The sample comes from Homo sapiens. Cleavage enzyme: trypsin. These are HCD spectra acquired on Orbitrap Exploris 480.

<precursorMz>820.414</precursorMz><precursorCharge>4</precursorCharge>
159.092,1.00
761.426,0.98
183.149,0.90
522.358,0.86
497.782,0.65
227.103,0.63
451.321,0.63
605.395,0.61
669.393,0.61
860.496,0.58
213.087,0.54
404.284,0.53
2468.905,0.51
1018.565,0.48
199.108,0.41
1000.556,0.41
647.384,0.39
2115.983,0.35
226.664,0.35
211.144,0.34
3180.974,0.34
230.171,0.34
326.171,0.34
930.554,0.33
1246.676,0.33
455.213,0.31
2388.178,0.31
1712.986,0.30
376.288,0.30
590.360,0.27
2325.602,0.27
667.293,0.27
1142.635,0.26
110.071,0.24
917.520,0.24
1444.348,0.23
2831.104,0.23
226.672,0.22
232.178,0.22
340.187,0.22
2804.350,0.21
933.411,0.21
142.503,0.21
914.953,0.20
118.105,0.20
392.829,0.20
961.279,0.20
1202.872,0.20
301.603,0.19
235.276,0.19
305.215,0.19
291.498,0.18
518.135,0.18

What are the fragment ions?
y1 +K[TMTpro] = 451.321, y2 +A = 522.358, y3 +M[Oxidation] = 669.393, y6++ +PEV = 497.782, b1 +[TMTpro]-V = 404.284, b2 +W = 590.360, b3 +G = 647.384, b4 +N = 761.426, b5 +V = 860.496, b6 +G = 917.520, b7 +T = 1018.565, b9 +VE = 1246.676, y3-CH4SO = 605.395, y6-CH4SO = 930.554, y8-CH4SO = 1142.635, y14-H2O++ = 914.953, b7-H2O = 1000.556, a1 = 376.288, PI-CO internal = 183.149, PE-CO internal = 199.108, PI internal = 211.144, DP internal = 213.087, PE internal = 227.103, DPI internal = 326.171, PIE internal = 340.187, DPIE internal = 455.213, PIEDPD internal = 667.293, immonium W = 159.092, cleaved tag = 305.215

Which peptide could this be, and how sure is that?
[TMTpro]-VWGNVGTVEWADPIEDPDPEVM[Oxidation]AK[TMTpro]
Probability correct: 99%